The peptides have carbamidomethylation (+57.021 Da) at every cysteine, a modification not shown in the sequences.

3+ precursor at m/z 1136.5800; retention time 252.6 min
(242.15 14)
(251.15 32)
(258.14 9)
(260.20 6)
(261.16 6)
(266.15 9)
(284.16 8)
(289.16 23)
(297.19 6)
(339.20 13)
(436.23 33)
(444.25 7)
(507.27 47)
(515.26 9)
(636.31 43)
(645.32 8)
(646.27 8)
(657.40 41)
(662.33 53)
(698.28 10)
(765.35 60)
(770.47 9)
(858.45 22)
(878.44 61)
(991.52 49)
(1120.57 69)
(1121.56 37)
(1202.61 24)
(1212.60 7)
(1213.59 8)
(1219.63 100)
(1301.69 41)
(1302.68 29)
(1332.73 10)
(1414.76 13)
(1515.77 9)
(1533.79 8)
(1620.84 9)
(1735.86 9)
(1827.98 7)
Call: LHTYFPVSSLGVLQEDSSNIVELLEEAFNR as its M+1 isotope (0.90)
PTMs: none
Observed mass: 3406.718 Da (M+1 peak)
Order not shown by the fragments: L1-H2, T3-Y4, P6-V7, S8-G11, Q14-E15, S18-N19, N29-R30
Identified fragments: int. LQ 242.15 | b2 251.15 | int. SLG 258.14 | int. PVS-H2O 266.15 | int. PVS 284.16 | y2 289.16 | y3 436.23 | y4 507.27 | b4 515.26 | y5 636.31 | b5 662.33 | y6 765.35 | b7 858.45 | y7 878.44 | y8 991.52 | y9 1120.57 | b11 1202.61 | y10 1219.63 | b12 1301.69 | y11 1332.73 | b13 1414.76 | y13-H2O 1515.77 | y13 1533.79 | y14 1620.84 | y15 1735.86

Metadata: Organism: Homo sapiens. Sample details: material: cell line; strain: CAOV3. Proteolysis was carried out with trypsin. Fragmented by HCD.